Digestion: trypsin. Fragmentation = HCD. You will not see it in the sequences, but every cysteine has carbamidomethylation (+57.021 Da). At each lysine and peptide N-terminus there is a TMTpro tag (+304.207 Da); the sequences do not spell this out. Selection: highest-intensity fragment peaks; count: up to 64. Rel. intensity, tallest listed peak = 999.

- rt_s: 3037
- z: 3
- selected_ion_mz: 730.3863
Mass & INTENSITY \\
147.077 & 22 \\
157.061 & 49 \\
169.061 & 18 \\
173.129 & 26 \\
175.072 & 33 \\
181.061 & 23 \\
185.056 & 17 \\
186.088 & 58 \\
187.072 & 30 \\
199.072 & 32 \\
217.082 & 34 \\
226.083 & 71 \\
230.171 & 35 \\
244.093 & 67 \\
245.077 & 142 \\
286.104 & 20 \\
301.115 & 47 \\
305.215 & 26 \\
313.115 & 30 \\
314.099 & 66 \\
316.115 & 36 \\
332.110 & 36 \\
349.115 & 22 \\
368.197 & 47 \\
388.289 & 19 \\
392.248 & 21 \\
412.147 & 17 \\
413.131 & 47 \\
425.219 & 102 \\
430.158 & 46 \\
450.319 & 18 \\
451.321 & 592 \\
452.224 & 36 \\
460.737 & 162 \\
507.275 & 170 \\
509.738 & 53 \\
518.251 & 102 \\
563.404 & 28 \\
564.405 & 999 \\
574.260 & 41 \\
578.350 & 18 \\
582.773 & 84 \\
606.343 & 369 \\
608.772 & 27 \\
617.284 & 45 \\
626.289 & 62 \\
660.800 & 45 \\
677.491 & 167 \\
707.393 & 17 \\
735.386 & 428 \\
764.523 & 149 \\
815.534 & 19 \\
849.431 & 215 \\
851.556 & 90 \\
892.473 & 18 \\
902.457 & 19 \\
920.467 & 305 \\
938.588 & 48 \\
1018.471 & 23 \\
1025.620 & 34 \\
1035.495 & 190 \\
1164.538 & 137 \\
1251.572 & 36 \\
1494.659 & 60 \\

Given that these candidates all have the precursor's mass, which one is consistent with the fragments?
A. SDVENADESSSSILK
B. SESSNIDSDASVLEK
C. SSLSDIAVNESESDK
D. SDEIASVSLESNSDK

Option: A; peptide: SDVENADESSSSILK.

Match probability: 99%
Marked peaks:
ion	m/z
y2	564.405
y1	451.321
b4	735.386
b3	606.343
b6	920.467
b5	849.431
b7	1035.495
b2	507.275
y3	677.491
y4	764.523
internal DE	245.077
b8	1164.538
y5	851.556
internal EN-H2O	226.083
internal EN	244.093
internal DES-H2O	314.099
b12-H2O	1494.659
internal NA	186.088
internal SS-H2O	157.061
y6	938.588
internal NAD	301.115
internal ENAD	430.158
b9	1251.572
internal DES	332.110
internal ADE	316.115
y7	1025.620
internal ES	217.082
internal SS	175.072
internal ES-H2O	199.072
internal AD	187.072
cleaved tag	305.215
b7-NH3	1018.471
internal SS-CO	147.077
b1	392.248
b6-H2O	902.457
a6	892.473
a3	578.350
a4	707.393